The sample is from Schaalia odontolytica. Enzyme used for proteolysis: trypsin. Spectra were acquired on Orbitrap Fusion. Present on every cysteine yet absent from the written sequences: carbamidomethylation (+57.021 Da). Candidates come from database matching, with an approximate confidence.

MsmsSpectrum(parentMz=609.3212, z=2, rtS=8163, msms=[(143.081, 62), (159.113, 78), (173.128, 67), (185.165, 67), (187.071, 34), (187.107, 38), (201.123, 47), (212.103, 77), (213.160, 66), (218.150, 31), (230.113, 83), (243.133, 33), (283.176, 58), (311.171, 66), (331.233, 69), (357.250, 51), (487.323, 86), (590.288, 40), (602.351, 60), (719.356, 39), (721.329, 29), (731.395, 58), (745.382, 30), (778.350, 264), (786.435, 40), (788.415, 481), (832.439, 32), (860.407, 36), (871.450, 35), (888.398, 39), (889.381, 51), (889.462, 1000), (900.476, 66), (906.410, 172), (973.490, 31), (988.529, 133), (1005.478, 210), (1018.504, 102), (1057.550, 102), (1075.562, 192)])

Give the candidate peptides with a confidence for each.
1. AASVTGEDGVLAK | 99%

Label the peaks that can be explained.
m/z 218.150: y2
m/z 331.233: y3
m/z 487.323: y5
m/z 602.351: y6
m/z 731.395: y7
m/z 788.415: y8
m/z 889.462: y9
m/z 988.529: y10
m/z 1075.562: y11
m/z 143.081: b2
m/z 230.113: b3
m/z 201.123: y2-NH3
m/z 871.450: y9-H2O
m/z 1057.550: y11-H2O
m/z 212.103: b3-H2O
m/z 311.171: b4-H2O
m/z 159.113: int. SV-CO
m/z 185.165: int. VL-CO
m/z 187.071: int. GE
m/z 187.107: int. SV
m/z 213.160: int. VL

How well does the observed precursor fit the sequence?
m/z calculated: 609.3222. Resulting error: -1.7 ppm.

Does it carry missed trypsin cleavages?
Zero.

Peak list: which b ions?
b2 and b3.